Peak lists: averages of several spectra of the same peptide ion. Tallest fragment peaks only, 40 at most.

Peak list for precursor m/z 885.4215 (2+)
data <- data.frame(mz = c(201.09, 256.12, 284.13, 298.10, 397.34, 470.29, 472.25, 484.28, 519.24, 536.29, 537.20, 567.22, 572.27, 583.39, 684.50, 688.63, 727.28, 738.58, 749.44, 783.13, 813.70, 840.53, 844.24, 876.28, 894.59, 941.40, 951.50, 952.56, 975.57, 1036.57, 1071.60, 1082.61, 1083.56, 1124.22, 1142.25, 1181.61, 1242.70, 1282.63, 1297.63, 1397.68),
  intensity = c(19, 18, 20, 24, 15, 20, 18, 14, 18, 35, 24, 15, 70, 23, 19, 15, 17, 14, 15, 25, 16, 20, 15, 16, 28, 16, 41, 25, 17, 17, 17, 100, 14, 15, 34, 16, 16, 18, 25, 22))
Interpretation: AN[+0.9840]SVDTVMGPL[+6.0201]TWDEK [very likely]
PTMs: deamidation on N2 and a heavy SILAC label on L11
Share of listed intensity explained: 40%
Bonds covered: 6 of 15
Order taken from the database: A1-V4, P10-K16
Assignments:
ion	m/z
b3-H2O	256.12
b5-H2O	470.29
b6-NH3	572.27
y7	894.59
y8	951.50
y8 isotope	952.56
y9	1082.61
y9 isotope	1083.56
y10	1181.61
y11	1282.63
y12	1397.68

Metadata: Biological source: Escherichia coli. Fragmentation type: HCD. MS2 resolution: low (0.5 m/z tolerance).